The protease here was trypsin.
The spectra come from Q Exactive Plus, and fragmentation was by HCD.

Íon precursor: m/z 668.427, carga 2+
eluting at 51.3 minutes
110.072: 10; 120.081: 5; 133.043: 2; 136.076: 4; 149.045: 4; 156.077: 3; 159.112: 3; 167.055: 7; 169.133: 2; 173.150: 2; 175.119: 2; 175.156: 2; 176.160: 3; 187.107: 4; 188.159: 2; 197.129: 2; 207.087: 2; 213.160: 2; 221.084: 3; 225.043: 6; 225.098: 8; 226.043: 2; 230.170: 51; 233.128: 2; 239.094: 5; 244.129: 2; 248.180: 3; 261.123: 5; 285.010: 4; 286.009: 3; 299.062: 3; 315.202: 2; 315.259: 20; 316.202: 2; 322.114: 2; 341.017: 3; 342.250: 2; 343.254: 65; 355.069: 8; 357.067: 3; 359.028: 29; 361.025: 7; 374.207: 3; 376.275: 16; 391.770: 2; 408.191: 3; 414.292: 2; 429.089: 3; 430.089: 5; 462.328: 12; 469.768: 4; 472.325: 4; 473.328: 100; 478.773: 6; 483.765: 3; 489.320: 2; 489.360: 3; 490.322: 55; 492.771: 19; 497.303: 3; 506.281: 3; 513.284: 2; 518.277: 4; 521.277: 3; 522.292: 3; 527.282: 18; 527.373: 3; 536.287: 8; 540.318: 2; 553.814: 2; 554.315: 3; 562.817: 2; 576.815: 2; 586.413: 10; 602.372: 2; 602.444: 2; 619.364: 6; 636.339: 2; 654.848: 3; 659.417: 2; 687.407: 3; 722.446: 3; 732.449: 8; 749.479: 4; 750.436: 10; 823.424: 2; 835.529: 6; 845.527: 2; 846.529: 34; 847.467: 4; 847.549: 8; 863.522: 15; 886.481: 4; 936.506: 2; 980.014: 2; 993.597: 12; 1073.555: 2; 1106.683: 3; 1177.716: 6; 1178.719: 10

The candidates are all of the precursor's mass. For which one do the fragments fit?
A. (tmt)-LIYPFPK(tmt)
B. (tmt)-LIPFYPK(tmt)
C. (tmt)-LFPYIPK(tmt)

Result: C, (tmt)-LFPYIPK(tmt).

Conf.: 99%
Ions assigned: y2 473.33; b1 343.25; b2 490.32; intact tag 230.17; y5 846.53; a1 315.26; y1 376.28; b5 863.52; y6 993.60; a2 462.33; y3 586.41; b4 750.44; y4-NH3 732.45; a5 835.53; imm F 120.08; int. PY 261.12; imm Y 136.08; y4 749.48; int. FPYI 521.28; a4 722.45; int. FPY 408.19; int. PYI 374.21; y6^2 497.30; precursor-H2O^2 659.42; int. PY-CO 233.13